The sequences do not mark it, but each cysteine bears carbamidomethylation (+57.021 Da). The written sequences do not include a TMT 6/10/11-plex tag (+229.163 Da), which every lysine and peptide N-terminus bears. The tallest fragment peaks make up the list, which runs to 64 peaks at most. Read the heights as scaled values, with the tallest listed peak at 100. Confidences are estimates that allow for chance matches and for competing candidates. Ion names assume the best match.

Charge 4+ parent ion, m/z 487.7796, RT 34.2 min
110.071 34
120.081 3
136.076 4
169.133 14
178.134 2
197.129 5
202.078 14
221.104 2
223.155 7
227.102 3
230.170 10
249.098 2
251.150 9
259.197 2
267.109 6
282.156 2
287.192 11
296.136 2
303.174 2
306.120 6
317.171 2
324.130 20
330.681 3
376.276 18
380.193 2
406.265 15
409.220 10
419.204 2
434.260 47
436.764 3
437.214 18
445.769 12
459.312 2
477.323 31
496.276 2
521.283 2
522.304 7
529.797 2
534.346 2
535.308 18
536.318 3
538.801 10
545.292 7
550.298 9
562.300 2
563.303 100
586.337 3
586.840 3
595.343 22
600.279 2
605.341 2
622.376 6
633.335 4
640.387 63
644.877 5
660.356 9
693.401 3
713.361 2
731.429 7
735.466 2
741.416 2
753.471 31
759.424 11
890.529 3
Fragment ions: 110.071 -> H immonium; 120.081 -> F immonium; 136.076 -> Y immonium; 169.133 -> internal PV-CO; 197.129 -> internal PV; 223.155 -> internal HL-CO; 227.102 -> internal EP; 230.170 -> cleaved tag; 249.098 -> internal EH-H2O; 251.150 -> internal HL; 259.197 -> a1; 267.109 -> internal EH; 287.192 -> b1; 306.120 -> internal GEH-H2O; 324.130 -> internal GEH; 376.276 -> y1; 380.193 -> internal EHL; 406.265 -> a2; 434.260 -> b2; 436.764 -> y5-H2O^2; 437.214 -> internal LGEH; 445.769 -> y5^2; 459.312 -> y2-H2O; 477.323 -> y2; 496.276 -> internal PVLGE; 529.797 -> y7-H2O^2; 535.308 -> a3; 538.801 -> y7^2; 545.292 -> b3-H2O; 563.303 -> b3; 586.337 -> y8-H2O^2; 586.840 -> y8-H2O^2 isotope; 595.343 -> y8^2; 622.376 -> y3-H2O; 633.335 -> internal PVLGEH; 640.387 -> y3; 644.877 -> y9^2; 660.356 -> b4; 693.401 -> y10^2; 731.429 -> a5; 735.466 -> y4-H2O; 741.416 -> b5-H2O; 753.471 -> y4; 759.424 -> b5; 890.529 -> y5
Putative peptide: GFEPVLGEHLYTK
Probability correct: 0.99
PTMs: only the fixed ones
Calculated monoisotopic mass: 1947.0871 Da
Precursor mass error: +1.1 ppm
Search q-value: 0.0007
Measured neutral mass: 1947.089 Da
Order taken from the database: G7-E8

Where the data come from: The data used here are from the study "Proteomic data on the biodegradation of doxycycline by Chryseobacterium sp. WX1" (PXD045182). Sample species: Chryseobacterium sp. P567. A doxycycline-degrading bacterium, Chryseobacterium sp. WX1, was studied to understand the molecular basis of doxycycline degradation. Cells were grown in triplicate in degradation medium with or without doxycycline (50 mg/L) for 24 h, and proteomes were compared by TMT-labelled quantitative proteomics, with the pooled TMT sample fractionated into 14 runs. The protease used was trypsin. The instrument was Orbitrap Exploris 480, and the fragmentation method was HCD.